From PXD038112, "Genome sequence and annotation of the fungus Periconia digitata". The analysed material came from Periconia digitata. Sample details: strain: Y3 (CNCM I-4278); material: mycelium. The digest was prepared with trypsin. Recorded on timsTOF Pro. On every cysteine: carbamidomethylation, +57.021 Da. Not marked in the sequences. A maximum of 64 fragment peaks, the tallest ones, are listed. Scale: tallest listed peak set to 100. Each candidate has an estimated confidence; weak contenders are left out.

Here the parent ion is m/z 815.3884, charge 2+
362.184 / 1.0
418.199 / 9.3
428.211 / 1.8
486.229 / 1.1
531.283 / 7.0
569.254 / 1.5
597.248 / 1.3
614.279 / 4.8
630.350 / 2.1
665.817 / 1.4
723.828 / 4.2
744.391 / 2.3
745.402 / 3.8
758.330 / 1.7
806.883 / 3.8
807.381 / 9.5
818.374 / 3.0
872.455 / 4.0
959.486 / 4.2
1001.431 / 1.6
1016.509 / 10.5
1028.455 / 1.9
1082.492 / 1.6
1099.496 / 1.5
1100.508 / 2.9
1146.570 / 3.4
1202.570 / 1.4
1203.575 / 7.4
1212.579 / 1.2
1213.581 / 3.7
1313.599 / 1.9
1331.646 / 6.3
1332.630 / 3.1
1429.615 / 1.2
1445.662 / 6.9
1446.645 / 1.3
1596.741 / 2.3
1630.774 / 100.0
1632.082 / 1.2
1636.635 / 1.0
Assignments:
y4: 418.199
b4: 428.211
y5: 531.283
b6-17: 597.248
b6: 614.279
y6: 630.350
y13^2: 665.817
y7: 744.391
b8: 758.330
parent-17^2: 806.883
y8: 872.455
y9: 959.486
y10: 1016.509
b11: 1099.496
y12: 1202.570
b12: 1212.579
y13-17: 1313.599
y14: 1445.662
Candidates, best first:
1) ALDQGEGSQNVLGGER	99%
Calculated mass: 1628.7754 Da
Error: -8.1 ppm
Share of listed intensity explained: 29%
Backbone bonds with an ion: 10 of 15
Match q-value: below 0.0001
From protein: Uncharacterized protein (PDIGIT_LOCUS3994, A0A9W4U7N1)
Protein positions: 178-193
Taxon: Periconia digitata
Neutral mass: 1628.762 Da
Residues the ladder does not order: A1-L2, G5-E6, G13-R16